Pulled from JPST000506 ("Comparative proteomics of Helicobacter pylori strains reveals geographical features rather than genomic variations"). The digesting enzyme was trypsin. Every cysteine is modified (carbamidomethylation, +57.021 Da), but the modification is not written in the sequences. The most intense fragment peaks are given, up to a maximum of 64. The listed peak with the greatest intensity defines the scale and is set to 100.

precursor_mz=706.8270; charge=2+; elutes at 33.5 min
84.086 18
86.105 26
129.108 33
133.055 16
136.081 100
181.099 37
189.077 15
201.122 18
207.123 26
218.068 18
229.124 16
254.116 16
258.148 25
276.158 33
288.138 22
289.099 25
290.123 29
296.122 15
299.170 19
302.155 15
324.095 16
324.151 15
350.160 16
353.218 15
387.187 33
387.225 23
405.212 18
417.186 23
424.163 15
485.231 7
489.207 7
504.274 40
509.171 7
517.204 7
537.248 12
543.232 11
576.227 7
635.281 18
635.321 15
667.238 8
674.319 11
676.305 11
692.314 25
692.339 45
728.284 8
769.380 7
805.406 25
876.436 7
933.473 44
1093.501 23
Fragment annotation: 276.158: y2 +EK; 405.212: y3 +E; 504.274: y4 +V; 635.321: y5 +M; 692.339: y6 +G; 805.406: y7 +I; 876.436: y8 +A; 933.473: y9 +G; 1093.501: y10 +C; 258.148: y2-H2O; 387.187: y3-H2O; 674.319: y6-H2O; 302.155: b3-H2O; 129.108: a2; 288.138: internal GMV; 289.099: internal CGA; 299.170: internal GAIG; 417.186: internal GMVE; 489.207: internal MVEE
Hits:
* GVYCGAIGMVEEK	99%
Modifications: only the fixed ones | Elemental formula: C60H97N15O20S2 | Precursor error: -5.7 ppm | Measured neutral mass: 1411.639 Da | Order taken from the database: G1-Y3, E12-K13